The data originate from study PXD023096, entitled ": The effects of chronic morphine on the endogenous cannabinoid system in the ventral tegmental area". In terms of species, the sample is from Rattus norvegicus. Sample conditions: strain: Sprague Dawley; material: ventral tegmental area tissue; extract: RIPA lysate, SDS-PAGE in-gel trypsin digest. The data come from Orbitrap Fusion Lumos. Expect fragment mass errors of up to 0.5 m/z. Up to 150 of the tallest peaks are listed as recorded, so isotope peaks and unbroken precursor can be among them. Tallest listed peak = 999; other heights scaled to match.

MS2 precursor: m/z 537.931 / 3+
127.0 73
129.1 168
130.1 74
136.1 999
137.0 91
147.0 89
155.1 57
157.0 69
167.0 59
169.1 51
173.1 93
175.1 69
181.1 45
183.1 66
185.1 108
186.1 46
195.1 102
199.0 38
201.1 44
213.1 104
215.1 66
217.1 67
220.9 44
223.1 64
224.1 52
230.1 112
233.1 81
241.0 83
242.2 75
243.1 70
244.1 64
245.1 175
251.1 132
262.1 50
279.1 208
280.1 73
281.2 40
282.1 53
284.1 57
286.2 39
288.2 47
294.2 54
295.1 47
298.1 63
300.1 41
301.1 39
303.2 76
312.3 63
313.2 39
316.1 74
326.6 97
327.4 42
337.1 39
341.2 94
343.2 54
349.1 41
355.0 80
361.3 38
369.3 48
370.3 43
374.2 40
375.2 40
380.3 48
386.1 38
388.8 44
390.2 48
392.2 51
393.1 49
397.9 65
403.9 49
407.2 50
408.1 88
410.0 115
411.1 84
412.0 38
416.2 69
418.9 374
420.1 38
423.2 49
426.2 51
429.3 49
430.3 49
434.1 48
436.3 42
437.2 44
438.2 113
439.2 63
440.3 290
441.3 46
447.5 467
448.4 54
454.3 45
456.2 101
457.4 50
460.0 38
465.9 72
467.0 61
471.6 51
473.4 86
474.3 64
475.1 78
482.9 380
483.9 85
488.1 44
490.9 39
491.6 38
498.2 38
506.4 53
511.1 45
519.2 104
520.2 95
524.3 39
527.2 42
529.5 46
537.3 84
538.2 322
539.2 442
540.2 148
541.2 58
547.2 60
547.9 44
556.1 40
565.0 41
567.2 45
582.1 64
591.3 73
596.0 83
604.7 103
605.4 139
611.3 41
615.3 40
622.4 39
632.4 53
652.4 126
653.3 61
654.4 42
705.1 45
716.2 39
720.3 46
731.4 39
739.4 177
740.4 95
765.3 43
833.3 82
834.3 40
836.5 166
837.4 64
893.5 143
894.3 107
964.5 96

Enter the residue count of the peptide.
The peptide has 14 residues.

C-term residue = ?
Lysine, i.e. K.

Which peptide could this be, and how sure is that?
{"[Ammonia-loss]-QEYDEAGPSIVHRK": "firm"}

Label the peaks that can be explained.
129.1 y1-18
136.1 imm. Y
147.0 y1
213.1 a2
241.0 b2
303.2 y2
418.9 y7(2+)
440.3 y3
441.3 y3 M+1
447.5 y8(2+)
482.9 y9(2+)
519.2 b4
596.0 y11-18(2+)
604.7 y11(2+)
652.4 y5
653.3 y5 M+1
739.4 y6
740.4 y6 M+1
836.5 y7
837.4 y7 M+1
893.5 y8
964.5 y9

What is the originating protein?
Actin, alpha skeletal muscle (Acta1, P68136), residues 362 to 375 (shared; other genes: 2).

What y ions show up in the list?
y1, y2, y3, y5, y6, y7, y8, y9 and y11.

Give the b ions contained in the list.
b2 and b4.